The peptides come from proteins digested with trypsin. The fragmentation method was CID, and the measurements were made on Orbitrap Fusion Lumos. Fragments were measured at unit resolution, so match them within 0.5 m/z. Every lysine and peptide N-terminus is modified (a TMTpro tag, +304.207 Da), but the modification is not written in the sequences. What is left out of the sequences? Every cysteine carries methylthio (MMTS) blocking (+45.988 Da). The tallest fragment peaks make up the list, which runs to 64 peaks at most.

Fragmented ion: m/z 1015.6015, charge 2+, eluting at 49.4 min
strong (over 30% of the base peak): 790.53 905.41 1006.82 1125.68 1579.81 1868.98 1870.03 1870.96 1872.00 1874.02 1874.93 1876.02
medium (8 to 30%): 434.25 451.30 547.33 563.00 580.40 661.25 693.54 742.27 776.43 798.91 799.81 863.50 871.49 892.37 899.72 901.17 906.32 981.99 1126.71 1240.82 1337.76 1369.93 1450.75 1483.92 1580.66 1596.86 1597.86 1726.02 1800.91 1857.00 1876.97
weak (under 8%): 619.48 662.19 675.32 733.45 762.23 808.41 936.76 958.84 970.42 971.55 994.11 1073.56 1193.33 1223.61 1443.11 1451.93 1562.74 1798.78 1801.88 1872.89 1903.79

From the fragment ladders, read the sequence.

The precursor has m/z 1015.6015 and charge 2+, which gives a neutral mass of 2029.188 Da.

y ladder, read from the C-terminal end, beginning with water plus a proton (19.018):
y1 451.30: +432.28 = K(+304.21)
y2 580.40: +129.10 = E
y3 693.54: +113.14 = L/I
y4 1125.68: +432.14 = K(+304.21)
y5 1240.82: +115.14 = D
y6 1369.93: +129.11 = E
y7 1483.92: +113.99 = N
y8 1596.86: +112.94 = L/I
Intact peptide (MH+) less the final y ion: 433.34 = E with the terminal +304.21

b ladder as read from the N-terminus, with a proton (1.007) as the base:
b1 434.25: +433.24 = E with the terminal +304.21
b2 547.33: +113.08 = L/I
b3 661.25: +113.92 = N
b5 905.41: +244.16 = maybe D + E, or F + P, or L/I + M, or M(+15.99) + P; order not shown
b6 1337.76: +432.35 = K(+304.21)
b7 1450.75: +112.99 = L/I
b8 1579.81: +129.06 = E
From the last b ion to the whole peptide (MH+ - H2O): 432.38 = K(+304.21)

The peptide matched here is ELNEDKLEK; its mass is calculated as 2029.188 Da. The ladders do not distinguish L from I.

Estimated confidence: 99%
Annotated peaks: [(434.25, "b1"), (451.30, "y1"), (547.33, "b2"), (580.40, "y2"), (661.25, "b3"), (662.19, "b3 isotope"), (675.32, "y3-H2O"), (693.54, "y3"), (733.45, "y7-H2O^2+"), (742.27, "y7^2+"), (790.53, "b4 or b8^2+"), (798.91, "y8^2+"), (905.41, "b5"), (906.32, "b5 isotope"), (1006.82, "parent-H2O^2+"), (1125.68, "y4"), (1126.71, "y4 isotope"), (1223.61, "y5-NH3"), (1240.82, "y5"), (1337.76, "b6"), (1369.93, "y6"), (1450.75, "b7"), (1451.93, "b7 isotope"), (1483.92, "y7"), (1562.74, "b8-NH3"), (1579.81, "b8"), (1580.66, "b8 isotope"), (1596.86, "y8"), (1597.86, "y8 isotope")]